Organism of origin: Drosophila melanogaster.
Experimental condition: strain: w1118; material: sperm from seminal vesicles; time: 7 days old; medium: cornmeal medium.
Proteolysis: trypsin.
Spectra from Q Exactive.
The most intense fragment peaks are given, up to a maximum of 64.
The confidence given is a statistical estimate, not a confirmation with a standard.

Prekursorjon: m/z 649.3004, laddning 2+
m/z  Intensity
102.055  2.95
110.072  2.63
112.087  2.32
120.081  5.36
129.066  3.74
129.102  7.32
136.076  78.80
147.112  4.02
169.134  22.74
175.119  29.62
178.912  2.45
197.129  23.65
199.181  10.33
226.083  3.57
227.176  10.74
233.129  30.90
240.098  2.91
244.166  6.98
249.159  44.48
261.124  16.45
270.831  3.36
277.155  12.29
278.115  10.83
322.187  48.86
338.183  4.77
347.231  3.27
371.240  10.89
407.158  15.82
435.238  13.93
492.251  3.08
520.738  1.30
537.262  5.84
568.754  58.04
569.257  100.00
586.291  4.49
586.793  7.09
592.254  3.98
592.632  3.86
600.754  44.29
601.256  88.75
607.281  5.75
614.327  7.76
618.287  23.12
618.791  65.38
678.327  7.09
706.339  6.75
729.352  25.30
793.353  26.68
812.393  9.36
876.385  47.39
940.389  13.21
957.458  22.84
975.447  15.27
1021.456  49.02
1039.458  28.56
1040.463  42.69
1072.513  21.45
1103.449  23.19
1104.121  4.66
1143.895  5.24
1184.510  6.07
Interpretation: IYGEEVDM(+15.99)TPK (0.99)
Chemical formula: C56H88N12O21S
Precursor error: -3.5 ppm
Share of listed intensity explained: 21%
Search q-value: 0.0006
Organism: Drosophila melanogaster
Precursor neutral mass: 1296.586 Da
Order not shown by the fragments: G3-E5, M8-T9
Fragment annotation:
102.055 → Imm-E
129.102 → y1-H2O
136.076 → Imm-Y
147.112 → y1
244.166 → y2
249.159 → a2
277.155 → b2
492.251 → y4
592.254 → b5
607.281 → y5
706.339 → y6
957.458 → y9-CH4SO
1021.456 → y9
1184.510 → y10
Probable second peptide in the scan: VPYM(+15.99)DQDLM(+15.99)R, 2+, precursor 650.29. Ions: y1 175.119, b2 197.129, y3 435.238, y5 678.327, y6 793.353, y7 940.389, y8 1103.449